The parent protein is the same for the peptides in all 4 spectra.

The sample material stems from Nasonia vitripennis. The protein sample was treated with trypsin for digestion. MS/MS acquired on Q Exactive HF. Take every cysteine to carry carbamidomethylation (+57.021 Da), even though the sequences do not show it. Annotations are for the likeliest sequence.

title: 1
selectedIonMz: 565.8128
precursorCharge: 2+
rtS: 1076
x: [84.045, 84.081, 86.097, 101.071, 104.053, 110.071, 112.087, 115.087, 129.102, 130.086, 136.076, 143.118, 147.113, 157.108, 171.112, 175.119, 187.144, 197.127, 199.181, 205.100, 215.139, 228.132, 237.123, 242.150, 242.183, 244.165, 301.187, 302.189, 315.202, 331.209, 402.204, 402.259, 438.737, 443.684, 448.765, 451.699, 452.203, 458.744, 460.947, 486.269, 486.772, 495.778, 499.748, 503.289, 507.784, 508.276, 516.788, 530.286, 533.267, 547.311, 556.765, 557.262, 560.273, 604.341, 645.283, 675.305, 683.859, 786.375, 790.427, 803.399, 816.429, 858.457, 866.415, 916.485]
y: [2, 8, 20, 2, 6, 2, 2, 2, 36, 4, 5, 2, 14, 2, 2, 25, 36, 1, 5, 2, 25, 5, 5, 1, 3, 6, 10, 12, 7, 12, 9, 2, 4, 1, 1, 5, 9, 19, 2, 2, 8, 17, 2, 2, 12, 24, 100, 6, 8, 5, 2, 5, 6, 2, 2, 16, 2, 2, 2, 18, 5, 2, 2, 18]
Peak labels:
m/z 187.144: a2
m/z 215.139: b2
m/z 175.119: y1
m/z 86.097: imm(L/I)
m/z 458.744: y8++
m/z 803.399: y7
m/z 916.485: y8
m/z 675.305: y6
m/z 331.209: y3
m/z 402.204: y7++
m/z 84.081: imm(K-NH3)
m/z 560.273: y5
m/z 157.108: y1-H2O
m/z 112.087: imm(R-NH3)
m/z 786.375: y7-NH3
m/z 197.127: b2-H2O
Call: TIIKDNDGVR, 99%

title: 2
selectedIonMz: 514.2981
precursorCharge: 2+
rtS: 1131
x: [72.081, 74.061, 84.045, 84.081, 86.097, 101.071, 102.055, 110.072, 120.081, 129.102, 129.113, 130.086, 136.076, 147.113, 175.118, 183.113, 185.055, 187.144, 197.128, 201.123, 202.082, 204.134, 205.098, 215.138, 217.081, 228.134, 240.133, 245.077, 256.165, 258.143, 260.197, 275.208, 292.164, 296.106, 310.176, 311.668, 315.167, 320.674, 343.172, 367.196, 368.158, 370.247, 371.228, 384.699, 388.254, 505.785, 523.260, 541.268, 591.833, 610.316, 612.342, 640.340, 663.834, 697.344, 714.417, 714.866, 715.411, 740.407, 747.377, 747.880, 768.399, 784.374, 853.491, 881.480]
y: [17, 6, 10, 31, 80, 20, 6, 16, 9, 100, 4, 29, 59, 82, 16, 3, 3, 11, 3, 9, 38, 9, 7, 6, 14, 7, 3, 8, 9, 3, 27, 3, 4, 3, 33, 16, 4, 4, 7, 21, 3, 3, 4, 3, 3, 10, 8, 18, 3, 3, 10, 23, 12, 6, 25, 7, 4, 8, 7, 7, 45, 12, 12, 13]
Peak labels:
m/z 129.102: y1-H2O
m/z 147.113: y1
m/z 86.097: imm(L/I)
m/z 768.399: b7
m/z 84.081: imm(K-NH3)
m/z 130.086: y1-NH3
m/z 260.197: y2
m/z 640.340: b6
m/z 101.071: imm(Q)
m/z 541.268: b5
m/z 72.081: imm(V)
m/z 311.668: b6-H2O++
m/z 881.480: b8
m/z 853.491: a8
m/z 505.785: parent-NH3++
m/z 612.342: a6
m/z 84.045: imm(E-H2O)
m/z 201.123: internal-TV
m/z 523.260: b5-H2O
m/z 740.407: a7
m/z 228.134: internal-VQ
m/z 343.172: b3
m/z 74.061: imm(T)
m/z 102.055: imm(E)
m/z 129.113: a1
m/z 371.228: y3-NH3
m/z 320.674: b6++
m/z 388.254: y3
m/z 384.699: b7++
m/z 370.247: y3-H2O
m/z 183.113: internal-TV-H2O
Call: RGEPTVQIK, 99%

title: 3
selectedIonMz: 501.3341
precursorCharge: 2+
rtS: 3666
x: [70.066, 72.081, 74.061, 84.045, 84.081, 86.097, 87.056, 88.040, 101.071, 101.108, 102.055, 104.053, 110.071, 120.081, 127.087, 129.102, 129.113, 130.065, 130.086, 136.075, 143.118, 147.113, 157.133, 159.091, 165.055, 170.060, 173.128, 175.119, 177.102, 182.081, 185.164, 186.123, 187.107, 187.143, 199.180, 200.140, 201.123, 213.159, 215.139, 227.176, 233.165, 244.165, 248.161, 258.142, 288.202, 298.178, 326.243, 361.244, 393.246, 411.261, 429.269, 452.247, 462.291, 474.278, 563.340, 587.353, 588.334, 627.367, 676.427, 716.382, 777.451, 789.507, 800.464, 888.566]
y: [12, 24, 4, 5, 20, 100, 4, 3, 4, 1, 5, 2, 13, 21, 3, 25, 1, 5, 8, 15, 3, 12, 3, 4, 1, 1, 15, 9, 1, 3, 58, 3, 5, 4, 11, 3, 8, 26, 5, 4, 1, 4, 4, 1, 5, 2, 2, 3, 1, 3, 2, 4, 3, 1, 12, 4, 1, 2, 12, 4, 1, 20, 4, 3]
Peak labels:
m/z 86.097: imm(L/I)
m/z 185.164: a2
m/z 213.159: b2
m/z 129.102: y1-H2O
m/z 72.081: imm(V)
m/z 84.081: imm(K-NH3)
m/z 789.507: y7
m/z 676.427: y6
m/z 147.113: y1
m/z 563.340: y5
m/z 199.180: internal-II-CO
m/z 130.086: y1-NH3
m/z 215.139: internal-IT
m/z 74.061: imm(T)
m/z 187.143: internal-IT-CO
m/z 227.176: internal-II
m/z 248.161: y2
m/z 361.244: y3
m/z 462.291: y4
m/z 429.269: internal-IITT
m/z 326.243: b3
m/z 101.108: imm(K)
Call: IVIITTLTK, 99%

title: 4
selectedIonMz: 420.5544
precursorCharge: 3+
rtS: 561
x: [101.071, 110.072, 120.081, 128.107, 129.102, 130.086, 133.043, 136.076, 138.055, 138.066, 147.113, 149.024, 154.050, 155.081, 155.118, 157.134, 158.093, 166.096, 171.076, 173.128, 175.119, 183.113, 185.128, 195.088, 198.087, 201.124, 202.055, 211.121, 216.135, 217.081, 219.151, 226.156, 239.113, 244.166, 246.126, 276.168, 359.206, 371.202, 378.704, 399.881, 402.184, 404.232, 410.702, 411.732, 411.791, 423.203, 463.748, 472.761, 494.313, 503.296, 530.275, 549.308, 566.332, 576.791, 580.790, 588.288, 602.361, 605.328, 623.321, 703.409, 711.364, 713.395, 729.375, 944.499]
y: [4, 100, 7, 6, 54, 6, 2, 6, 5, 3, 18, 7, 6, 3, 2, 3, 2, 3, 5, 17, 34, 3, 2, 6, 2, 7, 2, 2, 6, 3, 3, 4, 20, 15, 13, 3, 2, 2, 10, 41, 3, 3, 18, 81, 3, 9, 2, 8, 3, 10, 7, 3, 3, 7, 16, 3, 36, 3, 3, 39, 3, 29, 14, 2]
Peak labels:
m/z 129.102: y1-H2O
m/z 147.113: y1
m/z 173.128: a2
m/z 580.790: y11++
m/z 244.166: y2
m/z 729.375: y7
m/z 472.761: y9++
m/z 530.275: y10++
m/z 201.124: b2
m/z 130.086: y1-NH3
m/z 226.156: y2-H2O
m/z 183.113: b2-H2O
m/z 711.364: y7-H2O
m/z 463.748: y9-H2O++
m/z 944.499: y9
Call: VTDSKSEAPTPK, 99%

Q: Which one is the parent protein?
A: Methyltransferase domain-containing protein (A0A7M7QCV2).